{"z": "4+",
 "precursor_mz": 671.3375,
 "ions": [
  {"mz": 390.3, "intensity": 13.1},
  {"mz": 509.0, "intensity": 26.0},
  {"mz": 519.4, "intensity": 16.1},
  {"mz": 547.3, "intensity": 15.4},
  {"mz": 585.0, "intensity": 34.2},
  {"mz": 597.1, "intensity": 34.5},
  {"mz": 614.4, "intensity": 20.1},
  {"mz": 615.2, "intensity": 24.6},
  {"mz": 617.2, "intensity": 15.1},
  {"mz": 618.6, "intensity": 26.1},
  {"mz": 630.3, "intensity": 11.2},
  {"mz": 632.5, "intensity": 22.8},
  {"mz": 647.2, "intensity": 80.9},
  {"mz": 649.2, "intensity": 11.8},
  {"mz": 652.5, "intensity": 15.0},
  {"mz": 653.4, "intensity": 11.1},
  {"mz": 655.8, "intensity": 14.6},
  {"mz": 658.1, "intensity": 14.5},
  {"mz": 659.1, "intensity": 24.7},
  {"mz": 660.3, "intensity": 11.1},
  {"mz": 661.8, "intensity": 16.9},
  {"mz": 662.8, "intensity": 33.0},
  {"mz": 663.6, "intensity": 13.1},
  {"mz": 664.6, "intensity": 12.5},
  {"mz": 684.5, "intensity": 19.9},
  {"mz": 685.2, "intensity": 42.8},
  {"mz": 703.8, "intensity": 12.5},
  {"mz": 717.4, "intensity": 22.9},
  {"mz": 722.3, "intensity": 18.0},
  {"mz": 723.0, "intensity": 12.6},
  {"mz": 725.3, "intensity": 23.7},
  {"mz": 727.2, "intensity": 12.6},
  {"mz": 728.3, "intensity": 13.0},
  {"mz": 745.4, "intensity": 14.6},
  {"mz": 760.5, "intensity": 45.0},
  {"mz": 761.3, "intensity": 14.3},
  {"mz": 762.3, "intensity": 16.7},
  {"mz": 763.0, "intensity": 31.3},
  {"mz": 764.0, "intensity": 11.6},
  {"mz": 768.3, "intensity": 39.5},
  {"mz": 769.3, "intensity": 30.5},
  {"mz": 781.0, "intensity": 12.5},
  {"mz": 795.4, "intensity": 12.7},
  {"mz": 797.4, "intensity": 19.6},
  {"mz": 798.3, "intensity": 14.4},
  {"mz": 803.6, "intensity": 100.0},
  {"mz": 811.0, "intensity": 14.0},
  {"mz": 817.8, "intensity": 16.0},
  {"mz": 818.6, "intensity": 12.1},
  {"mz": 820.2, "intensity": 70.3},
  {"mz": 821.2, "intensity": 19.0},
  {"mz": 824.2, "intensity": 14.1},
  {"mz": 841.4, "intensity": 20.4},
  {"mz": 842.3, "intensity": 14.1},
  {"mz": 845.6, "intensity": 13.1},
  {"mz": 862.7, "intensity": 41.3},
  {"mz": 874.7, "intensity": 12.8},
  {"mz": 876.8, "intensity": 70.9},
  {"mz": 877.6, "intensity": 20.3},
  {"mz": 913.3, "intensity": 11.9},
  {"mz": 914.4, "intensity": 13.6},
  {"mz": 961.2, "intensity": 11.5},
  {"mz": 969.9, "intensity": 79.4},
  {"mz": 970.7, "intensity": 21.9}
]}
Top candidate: C[+57.0215]DENILWLDYKNIC[+57.0215]KVVEVGSK (secure, 99%)
Mods: carbamidomethylation on C1 and carbamidomethylation on C14
Elemental formula: C118H188N30O37S2
Precursor mass error: +0.6 ppm
Intensity explained: 34%
Bond coverage: 9 of 21
Protein match: Pyruvate kinase PKM (Pkm, P52480)
Position in protein: 152-173
Protein's organism: Mus musculus
Measured neutral mass: 2681.321 Da
Order taken from the database: C1-E3, N4-I5, D9-K11, N12-C14, K15-V16, V17-E18, V19-K22
Labelled peaks: y4 390.3, y5 or b4 519.4, y15^3 585.0, b5-H2O 614.4, y11^2 617.2, y6 618.6, b5 632.5, y16^3 647.2, b6 745.4, y19^3 760.5, y14^2 820.2, y8 845.6, y15^2 876.8, y16^2 969.9

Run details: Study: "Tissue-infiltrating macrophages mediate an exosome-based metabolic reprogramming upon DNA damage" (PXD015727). Sample origin: Mus musculus. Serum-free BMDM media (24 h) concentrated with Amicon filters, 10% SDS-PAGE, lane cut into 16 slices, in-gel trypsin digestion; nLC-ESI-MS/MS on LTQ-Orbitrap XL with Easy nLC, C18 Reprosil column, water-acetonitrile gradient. Sample details: run type: fraction series; material: bone marrow-derived macrophage conditioned medium; medium: serum-free medium; time: 24 hours culture; extract: SDS-PAGE gel slices, in-gel trypsin digest. Proteolysis: trypsin. Fragment masses are of low resolution, good to about 0.5 m/z.